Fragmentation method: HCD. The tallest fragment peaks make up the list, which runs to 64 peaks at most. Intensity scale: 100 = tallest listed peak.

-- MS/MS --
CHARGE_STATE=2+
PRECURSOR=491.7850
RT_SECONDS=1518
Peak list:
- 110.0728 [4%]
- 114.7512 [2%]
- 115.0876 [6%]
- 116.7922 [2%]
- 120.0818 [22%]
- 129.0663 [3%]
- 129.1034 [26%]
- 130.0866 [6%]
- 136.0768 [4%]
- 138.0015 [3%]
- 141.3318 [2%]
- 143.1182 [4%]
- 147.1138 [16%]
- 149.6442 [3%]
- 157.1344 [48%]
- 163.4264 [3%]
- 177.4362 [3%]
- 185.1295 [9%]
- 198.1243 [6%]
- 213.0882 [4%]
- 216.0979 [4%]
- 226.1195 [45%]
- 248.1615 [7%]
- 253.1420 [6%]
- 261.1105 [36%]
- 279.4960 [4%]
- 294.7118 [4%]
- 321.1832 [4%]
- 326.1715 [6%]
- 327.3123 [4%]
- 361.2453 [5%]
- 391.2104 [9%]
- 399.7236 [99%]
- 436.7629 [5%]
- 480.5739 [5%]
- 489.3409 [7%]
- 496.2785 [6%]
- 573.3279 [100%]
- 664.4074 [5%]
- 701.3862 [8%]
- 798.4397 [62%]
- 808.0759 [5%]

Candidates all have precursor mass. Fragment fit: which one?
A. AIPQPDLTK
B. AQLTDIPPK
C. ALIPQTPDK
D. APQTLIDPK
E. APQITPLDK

Option A. In terms of matched b and y ions, the counts are 8 for A, 1 for B, 4 for C, 1 for D and 2 for E.

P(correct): 99%
Fragment assignments: 129.10 [y1-H2O]; 130.09 [y1-NH3]; 147.11 [y1]; 157.13 [a2]; 185.13 [b2]; 198.12 [internal PQ-CO]; 213.09 [internal PD]; 226.12 [internal PQ]; 248.16 [y2]; 326.17 [internal PDL]; 361.25 [y3]; 391.21 [y7-NH3 2+]; 399.72 [y7 2+]; 573.33 [y5]; 701.39 [y6]; 798.44 [y7]